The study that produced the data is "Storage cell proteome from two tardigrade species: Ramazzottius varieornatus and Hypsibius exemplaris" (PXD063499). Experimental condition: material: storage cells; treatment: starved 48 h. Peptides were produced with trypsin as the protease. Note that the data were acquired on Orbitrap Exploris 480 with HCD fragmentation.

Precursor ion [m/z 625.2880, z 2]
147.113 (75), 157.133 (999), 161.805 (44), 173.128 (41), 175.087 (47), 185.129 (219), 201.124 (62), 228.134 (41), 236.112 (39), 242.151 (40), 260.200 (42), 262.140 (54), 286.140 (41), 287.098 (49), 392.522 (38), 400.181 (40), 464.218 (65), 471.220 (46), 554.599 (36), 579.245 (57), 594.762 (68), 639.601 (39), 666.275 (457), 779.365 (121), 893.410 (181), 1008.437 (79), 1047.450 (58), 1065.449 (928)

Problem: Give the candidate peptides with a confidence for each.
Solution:
  AIGDNISDW[Oxidation]DK, probability 0.90

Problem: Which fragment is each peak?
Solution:
157.133,a2
1065.449,y9
666.275,y5
185.129,b2
893.410,y7
779.365,y6
1008.437,y8
147.113,y1
464.218,y3
201.124,int IS
1047.450,y9-H2O
579.245,y4
262.140,y2
287.098,int GDN
471.220,b5
228.134,int NI
173.128,int IS-CO
286.140,int IGD
242.151,b3

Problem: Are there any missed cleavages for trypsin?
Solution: No site was missed.

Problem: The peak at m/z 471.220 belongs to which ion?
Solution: Identity of m/z 471.220: b5 - the first 5 residues (AIGDN), charge 1+.